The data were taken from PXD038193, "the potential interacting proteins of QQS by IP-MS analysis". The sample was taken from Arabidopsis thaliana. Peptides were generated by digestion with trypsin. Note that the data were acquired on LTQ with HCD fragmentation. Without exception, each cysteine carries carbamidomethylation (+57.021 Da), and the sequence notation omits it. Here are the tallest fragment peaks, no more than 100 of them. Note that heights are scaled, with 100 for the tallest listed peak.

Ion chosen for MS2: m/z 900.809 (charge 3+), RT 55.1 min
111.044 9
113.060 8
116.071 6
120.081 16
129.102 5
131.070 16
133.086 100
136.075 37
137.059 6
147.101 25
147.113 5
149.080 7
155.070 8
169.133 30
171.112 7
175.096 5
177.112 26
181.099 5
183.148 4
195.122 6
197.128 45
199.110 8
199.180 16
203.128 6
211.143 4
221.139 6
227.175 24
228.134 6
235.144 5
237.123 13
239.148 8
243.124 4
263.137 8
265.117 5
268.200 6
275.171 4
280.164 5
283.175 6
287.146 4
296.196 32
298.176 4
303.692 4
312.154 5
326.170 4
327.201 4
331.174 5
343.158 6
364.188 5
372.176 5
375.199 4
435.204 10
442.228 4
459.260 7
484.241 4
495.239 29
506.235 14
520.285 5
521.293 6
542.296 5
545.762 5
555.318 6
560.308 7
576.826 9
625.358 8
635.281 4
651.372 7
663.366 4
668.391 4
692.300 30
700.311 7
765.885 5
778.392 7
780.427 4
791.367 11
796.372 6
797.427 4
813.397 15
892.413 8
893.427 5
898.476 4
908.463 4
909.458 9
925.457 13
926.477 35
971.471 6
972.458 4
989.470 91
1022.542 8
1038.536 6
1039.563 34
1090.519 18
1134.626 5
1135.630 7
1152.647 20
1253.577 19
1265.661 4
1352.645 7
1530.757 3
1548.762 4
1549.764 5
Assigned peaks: y1 147.113 | y2 275.171 | y3 435.204 | y4 506.235 | y5 635.281 | y6 692.300 | y7 791.367 | y8 892.413 | y9 989.470 | y9++ 495.239 | y10 1090.519 | y10++ 545.762 | y11 1253.577 | y12 1352.645 | y14 1548.762 | b2 227.175 | b6 668.391 | b7 797.427 | b8 926.477 | b9 1039.563 | b10 1152.647 | y1-H2O 129.102 | y9-H2O 971.471 | y14-H2O 1530.757 | y14-H2O++ 765.885 | b6-NH3 651.372 | b8-H2O 908.463 | b8-NH3 909.458 | b9-NH3 1022.542 | b10-H2O 1134.626 | b10-NH3 1135.630 | a2 199.180 | internal-PV-CO 169.133 | internal-LP-CO 183.148 | internal-PV 197.128 | internal-LP 211.143 | internal-VY-CO 235.144 | internal-YT-CO 237.123 | internal-VY 263.137 | internal-YT 265.117 | internal-PTV-H2O 280.164 | internal-PVV 296.196 | internal-PTV 298.176 | internal-IDN 343.158 | internal-VYT 364.188 | internal-EEL 372.176 | internal-IDNV 442.228 | internal-PVVY 459.260 | internal-PTVGE 484.241 | internal-PVVYT 560.308 | immonium Y 136.075 | y14 M+1 1549.764
Ranked matches:
  LLIDNVEELLPVVYTPTVGEACQK (very strong)
Formula: C121H198N28O39S
Matched intensity: 61%
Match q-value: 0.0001